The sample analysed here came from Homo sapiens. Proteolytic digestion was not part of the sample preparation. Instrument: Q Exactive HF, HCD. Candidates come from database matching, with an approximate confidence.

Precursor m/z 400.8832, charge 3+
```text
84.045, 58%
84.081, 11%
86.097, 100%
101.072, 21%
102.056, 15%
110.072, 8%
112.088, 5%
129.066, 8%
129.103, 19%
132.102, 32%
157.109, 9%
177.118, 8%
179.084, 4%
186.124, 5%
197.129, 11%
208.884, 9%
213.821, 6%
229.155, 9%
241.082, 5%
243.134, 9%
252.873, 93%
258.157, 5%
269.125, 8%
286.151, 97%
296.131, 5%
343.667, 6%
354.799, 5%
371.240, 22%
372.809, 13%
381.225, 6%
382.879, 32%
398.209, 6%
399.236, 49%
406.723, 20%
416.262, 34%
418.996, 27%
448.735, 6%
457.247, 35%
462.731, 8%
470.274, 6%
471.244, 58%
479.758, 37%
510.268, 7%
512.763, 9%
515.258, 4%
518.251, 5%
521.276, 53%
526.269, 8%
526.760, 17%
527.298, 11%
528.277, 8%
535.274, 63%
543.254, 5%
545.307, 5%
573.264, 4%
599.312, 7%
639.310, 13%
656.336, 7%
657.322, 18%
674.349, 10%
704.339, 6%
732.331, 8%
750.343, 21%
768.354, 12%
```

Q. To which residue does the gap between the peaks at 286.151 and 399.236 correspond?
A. The match is leucine or isoleucine (L/I): gap 113.085, residue mass 113.084.

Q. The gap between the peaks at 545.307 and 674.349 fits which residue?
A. Difference 129.042, in line with glutamate (E) (residue mass 129.043).

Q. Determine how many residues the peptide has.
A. 9 amino acid residues.

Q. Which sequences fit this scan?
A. {"RELQEREQL": "very strong, 99%"}

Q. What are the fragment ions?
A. 84.045 imm. E-H2O, 86.097 imm. L/I, 101.072 imm. Q, 102.056 imm. E, 112.088 imm. R-NH3, 132.102 y1, 243.134 y2-NH3, 258.157 a2, 269.125 b2-NH3, 286.151 b2, 371.240 a3, 381.225 b3-H2O, 398.209 b6-NH3++, 399.236 b3, 406.723 b6++, 462.731 b7-NH3++, 471.244 b7++, 510.268 b4-NH3, 526.269 b8-H2O++, 526.760 b8-NH3++, 527.298 b4, 528.277 y4-NH3, 535.274 b8++, 543.254 int(QERE), 545.307 y4, 639.310 b5-NH3, 656.336 b5, 657.322 y5-NH3, 674.349 y5

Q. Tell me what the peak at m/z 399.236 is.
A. m/z 399.236 is assigned as b3, that is, the first 3 residues (REL), charge 1+.

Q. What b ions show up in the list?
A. b2, b3, b4, b5, b6, b7 and b8.